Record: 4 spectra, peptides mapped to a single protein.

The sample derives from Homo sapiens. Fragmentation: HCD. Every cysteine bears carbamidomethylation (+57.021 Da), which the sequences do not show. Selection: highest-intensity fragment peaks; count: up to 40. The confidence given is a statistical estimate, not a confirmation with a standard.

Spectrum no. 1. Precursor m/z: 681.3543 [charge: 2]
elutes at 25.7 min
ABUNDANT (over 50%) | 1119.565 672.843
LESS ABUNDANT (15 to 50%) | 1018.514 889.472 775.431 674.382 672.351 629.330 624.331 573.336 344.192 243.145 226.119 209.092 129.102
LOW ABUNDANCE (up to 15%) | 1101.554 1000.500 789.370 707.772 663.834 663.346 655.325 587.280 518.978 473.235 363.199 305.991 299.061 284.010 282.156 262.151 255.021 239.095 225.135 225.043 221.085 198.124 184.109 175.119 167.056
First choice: (+43.01)-AKTENTTPITSR
How sure: 99%
Not ruled out: -
Peak assignments:
175.119  y1+
225.135  b2-H2O+
226.119  b2-NH3+
243.145  b2+
262.151  y2+
344.192  b3+
363.199  y3+
473.235  b4+
573.336  y5+
587.280  b5+
624.331  y11++
672.351  parent-H2O++
672.843  parent-NH3++
674.382  y6+
775.431  y7+
789.370  b7+
889.472  y8+
1000.500  y9-H2O+
1018.514  y9+
1101.554  y10-H2O+
1119.565  y10+

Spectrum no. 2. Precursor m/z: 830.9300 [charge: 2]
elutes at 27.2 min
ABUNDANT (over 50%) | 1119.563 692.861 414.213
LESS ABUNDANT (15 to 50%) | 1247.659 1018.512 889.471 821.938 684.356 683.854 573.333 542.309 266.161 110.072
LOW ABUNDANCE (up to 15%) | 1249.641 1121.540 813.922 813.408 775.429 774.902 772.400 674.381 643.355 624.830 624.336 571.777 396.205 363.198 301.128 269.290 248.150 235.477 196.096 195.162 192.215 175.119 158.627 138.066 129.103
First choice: NDLAKTENTTPITSR
How sure: 99%
Not ruled out: -
Peak assignments:
175.119  y1+
363.198  y3+
573.333  y5+
624.336  y11++
674.381  y6+
775.429  y7+
889.471  y8+
1018.512  y9+
1119.563  y10+
1247.659  y11+

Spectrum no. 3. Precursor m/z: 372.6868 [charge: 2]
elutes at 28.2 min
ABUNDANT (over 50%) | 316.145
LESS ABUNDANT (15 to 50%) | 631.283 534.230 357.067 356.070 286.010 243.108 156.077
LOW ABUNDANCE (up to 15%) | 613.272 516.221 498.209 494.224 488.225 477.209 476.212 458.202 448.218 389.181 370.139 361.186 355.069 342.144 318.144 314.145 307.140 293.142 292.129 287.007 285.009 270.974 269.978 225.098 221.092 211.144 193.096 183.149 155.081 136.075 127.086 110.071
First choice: LPGYASH
How sure: 99%
Not ruled out: -
Peak assignments:
110.071  immonium H
127.086  internal-PG-CO
136.075  immonium Y
155.081  internal-PG
156.077  y1+
183.149  a2+
193.096  internal-GY-CO
211.144  b2+
221.092  internal-GY
225.098  y2-H2O+
243.108  y2+
292.129  internal-GYA
307.140  y6-H2O++
314.145  y3+
316.145  y6++
318.144  internal-PGY
389.181  internal-PGYA
476.212  internal-PGYAS
477.209  y4+
516.221  y5-H2O+
534.230  y5+
613.272  y6-H2O+
631.283  y6+

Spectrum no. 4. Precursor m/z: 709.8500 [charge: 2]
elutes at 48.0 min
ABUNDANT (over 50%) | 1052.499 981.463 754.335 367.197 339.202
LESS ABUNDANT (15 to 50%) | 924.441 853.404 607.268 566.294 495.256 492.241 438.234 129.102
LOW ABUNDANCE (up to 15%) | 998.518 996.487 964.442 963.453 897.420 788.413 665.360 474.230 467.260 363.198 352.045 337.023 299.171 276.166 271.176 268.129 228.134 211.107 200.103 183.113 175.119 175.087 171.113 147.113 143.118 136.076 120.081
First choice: (-17.03)-QVGVAGAVFDESTR
How sure: 99%
Not ruled out: -
Peak assignments:
120.081  immonium F
143.118  internal-VA-CO
171.113  internal-VA
175.119  y1+
183.113  a2+
200.103  internal-AGA
211.107  b2+
228.134  internal-GVA
268.129  b3+
276.166  y2+
299.171  internal-VAGA
339.202  a4+
363.198  y3+
367.197  b4+
438.234  b5+
467.260  a6+
474.230  y4-H2O+
492.241  y4+
495.256  b6+
566.294  b7+
607.268  y5+
665.360  b8+
754.335  y6+
853.404  y7+
924.441  y8+
963.453  y9-H2O+
964.442  y9-NH3+
981.463  y9+
1052.499  y10+

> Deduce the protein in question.
Nucleoside diphosphate-linked moiety X motif 6 (NUDT6, P53370).

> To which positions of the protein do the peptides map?
LPGYASH (136-142), QVGVAGAVFDESTR (143-156), NDLAKTENTTPITSR (252-266), AKTENTTPITSR (255-266).

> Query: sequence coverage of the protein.
Coverage 11% (36/316 residues).